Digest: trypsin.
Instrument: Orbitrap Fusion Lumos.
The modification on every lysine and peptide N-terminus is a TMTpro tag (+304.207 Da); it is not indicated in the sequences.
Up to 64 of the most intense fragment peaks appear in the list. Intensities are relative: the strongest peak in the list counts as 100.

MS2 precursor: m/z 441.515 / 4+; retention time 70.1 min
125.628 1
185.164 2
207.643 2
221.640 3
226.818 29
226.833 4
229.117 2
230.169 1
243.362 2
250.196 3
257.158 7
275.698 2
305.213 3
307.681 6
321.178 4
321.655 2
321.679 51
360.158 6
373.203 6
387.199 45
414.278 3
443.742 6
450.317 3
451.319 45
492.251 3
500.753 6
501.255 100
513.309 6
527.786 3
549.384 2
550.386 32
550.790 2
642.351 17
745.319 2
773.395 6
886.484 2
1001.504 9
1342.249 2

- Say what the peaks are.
  501.255 -> b6++ | 321.679 -> b3++ | 451.319 -> y1 | 387.199 -> b4++ | 550.386 -> y2 | 642.351 -> b3 | 1001.504 -> b6 | 257.158 -> b2++ | 773.395 -> b4 | 443.742 -> b5++ | 513.309 -> b2 | 360.158 -> int MLD | 221.640 -> b1++ | 305.213 -> whole tag | 492.251 -> b6-H2O++ | 414.278 -> a1 | 229.117 -> int LD | 275.698 -> y2++ | 550.790 -> b7++ | 886.484 -> b5

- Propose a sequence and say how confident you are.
  #1 HAEMLDVIVK	0.99

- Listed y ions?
  y1 and y2.

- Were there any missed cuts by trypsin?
  None present.

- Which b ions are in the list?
  b1, b2, b3, b4, b5, b6 and b7.